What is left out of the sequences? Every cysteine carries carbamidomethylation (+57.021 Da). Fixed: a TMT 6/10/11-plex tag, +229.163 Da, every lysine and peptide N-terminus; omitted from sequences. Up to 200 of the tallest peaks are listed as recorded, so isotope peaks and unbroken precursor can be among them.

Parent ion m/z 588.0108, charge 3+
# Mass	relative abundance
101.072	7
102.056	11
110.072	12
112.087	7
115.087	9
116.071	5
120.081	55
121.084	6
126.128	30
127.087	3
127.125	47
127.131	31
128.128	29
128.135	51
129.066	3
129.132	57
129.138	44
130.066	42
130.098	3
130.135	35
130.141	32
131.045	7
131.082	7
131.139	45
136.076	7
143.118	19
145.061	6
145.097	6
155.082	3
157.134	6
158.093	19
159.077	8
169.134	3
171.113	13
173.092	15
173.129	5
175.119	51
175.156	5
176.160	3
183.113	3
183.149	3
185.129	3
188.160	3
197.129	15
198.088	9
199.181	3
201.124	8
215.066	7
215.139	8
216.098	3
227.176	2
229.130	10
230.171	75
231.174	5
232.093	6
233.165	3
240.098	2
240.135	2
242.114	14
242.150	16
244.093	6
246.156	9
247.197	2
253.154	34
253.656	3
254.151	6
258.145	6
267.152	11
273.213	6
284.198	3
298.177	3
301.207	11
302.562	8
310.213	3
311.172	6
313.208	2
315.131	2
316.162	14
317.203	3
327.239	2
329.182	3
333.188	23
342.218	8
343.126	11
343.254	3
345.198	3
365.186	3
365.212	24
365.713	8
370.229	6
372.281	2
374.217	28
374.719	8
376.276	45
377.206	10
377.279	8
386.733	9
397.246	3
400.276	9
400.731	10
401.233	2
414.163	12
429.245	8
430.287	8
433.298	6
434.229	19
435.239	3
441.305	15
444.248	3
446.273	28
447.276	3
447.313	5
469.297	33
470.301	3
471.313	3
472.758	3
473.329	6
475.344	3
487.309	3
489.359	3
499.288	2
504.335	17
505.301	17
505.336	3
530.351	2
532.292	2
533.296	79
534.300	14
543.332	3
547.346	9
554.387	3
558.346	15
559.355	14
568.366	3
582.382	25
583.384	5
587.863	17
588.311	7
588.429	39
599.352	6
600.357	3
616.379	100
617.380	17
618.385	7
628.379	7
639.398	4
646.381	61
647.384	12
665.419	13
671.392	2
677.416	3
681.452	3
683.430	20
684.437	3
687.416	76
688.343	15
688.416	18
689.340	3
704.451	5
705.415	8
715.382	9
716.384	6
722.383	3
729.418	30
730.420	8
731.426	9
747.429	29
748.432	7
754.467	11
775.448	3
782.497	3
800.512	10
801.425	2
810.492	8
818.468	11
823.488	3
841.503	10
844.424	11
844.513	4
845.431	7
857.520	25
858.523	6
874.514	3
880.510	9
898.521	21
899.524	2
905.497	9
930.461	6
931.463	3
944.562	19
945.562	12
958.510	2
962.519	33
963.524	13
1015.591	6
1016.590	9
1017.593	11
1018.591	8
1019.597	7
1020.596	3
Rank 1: M(ox)GVITASGLAGLLSAR
Estimated probability: 99%
Mods: oxidation on M1
Calculated monoisotopic mass: 1761.0021 Da
Error: +4.8 ppm
Cleavages seen: 14 of 15
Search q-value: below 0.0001
Protein's organism: Mus musculus
Order not fixed by the main ion series: G11-L12
Peaks accounted for: 101.072 (AG-CO internal), 112.087 (immonium R-NH3), 126.128 (tag reporter), 127.125 (tag reporter), 127.131 (tag reporter), 128.128 (tag reporter), 128.135 (tag reporter), 129.066 (AG internal), 129.132 (tag reporter), 129.138 (tag reporter), 130.135 (tag reporter), 130.141 (tag reporter), 131.082 (AS-CO internal), 131.139 (tag reporter), 143.118 (GL-CO internal), 145.061 (SG internal), 145.097 (TA-CO internal), 155.082 (TA-H2O internal), 157.134 (LA-CO internal), 158.093 (y1-NH3), 159.077 (AS internal), 171.113 (GL internal), 173.092 (TA internal), 173.129 (LS-CO internal), 175.119 (y1), 183.113 (LS-H2O internal), 185.129 (LA internal), 197.129 (IT-H2O internal), 198.088 (ASG-H2O internal), 199.181 (LL-CO internal), 201.124 (LS internal), 215.139 (IT internal), 216.098 (ASG internal), 227.176 (LL internal), 229.130 (y2-NH3), 230.171 (whole tag), 231.174 (whole tag+i), 240.135 (SGL-H2O internal), 242.150 (GLA internal), 246.156 (y2), 258.145 (SGL internal), 284.198 (GLL internal), 316.162 (y3-NH3), 329.182 (ASGL internal), 333.188 (y3), 370.229 (b2-CH4SO), 377.206 (b1), 429.245 (y4-NH3), 434.229 (b2), 446.273 (y4), 447.276 (y4+i), 469.297 (b3-CH4SO), 470.301 (b3-CH4SO+i), 505.301 (a3), 533.296 (b3), 534.300 (b3+i), 582.382 (b4-CH4SO), 583.384 (b4-CH4SO+i), 599.352 (y6-NH3), 600.357 (y6-NH3+i), 616.379 (y6), 617.380 (y6+i), 618.385 (a4), 646.381 (b4), 647.384 (b4+i), 683.430 (b5-CH4SO), 684.437 (b5-CH4SO+i), 687.416 (y7), 688.416 (y7+i), 729.418 (b5-H2O), 730.420 (b5-H2O+i), 747.429 (b5), 748.432 (b5+i), 754.467 (b6-CH4SO), 782.497 (y8-H2O), 818.468 (b6), 841.503 (b7-CH4SO), 857.520 (y9), 858.523 (y9+i), 898.521 (b8-CH4SO), 899.524 (b8-CH4SO+i), 905.497 (b7), 944.562 (y10), 945.562 (y10+i), 962.519 (b8), 963.524 (b8+i), 1015.591 (y11)

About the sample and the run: The origin of the sample is Mus musculus. Experimental condition: material: skeletal muscle. Digestion protease: trypsin. These spectra were measured on Q Exactive HF.